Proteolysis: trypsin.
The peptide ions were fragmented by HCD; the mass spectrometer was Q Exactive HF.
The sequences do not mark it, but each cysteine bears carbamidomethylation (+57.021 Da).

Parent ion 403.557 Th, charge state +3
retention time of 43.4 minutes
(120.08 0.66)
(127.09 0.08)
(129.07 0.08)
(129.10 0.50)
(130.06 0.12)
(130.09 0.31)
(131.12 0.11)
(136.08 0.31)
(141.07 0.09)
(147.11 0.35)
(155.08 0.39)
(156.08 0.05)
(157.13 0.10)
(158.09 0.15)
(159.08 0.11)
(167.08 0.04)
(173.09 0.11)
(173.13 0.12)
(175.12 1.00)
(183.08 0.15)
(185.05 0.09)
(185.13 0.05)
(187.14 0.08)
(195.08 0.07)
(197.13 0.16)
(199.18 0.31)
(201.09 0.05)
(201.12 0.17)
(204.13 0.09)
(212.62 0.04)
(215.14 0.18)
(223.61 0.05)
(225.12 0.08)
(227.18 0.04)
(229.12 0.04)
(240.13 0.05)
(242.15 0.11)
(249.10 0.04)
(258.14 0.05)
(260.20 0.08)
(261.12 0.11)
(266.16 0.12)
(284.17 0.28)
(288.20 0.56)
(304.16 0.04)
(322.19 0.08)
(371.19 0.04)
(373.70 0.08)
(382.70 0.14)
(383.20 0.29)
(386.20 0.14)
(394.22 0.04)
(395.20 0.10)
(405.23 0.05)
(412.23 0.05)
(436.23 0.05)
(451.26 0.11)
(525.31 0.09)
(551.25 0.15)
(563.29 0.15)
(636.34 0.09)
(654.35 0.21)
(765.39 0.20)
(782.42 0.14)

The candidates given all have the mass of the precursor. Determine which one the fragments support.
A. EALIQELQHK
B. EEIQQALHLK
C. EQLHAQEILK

Answer: A (EALIQELQHK).

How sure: confident
Explained peaks:
mz,ion
129.10,y1-H2O
130.09,y1-NH3
147.11,y1
173.09,a2
183.08,b2-H2O
201.09,b2
266.16,y2-H2O
284.17,y2
371.19,int(IQE)
382.70,y6-H2O++
383.20,y6-NH3++
394.22,y3-H2O
395.20,y3-NH3
412.23,y3
525.31,y4
636.34,y5-H2O
654.35,y5
765.39,y6-NH3
782.42,y6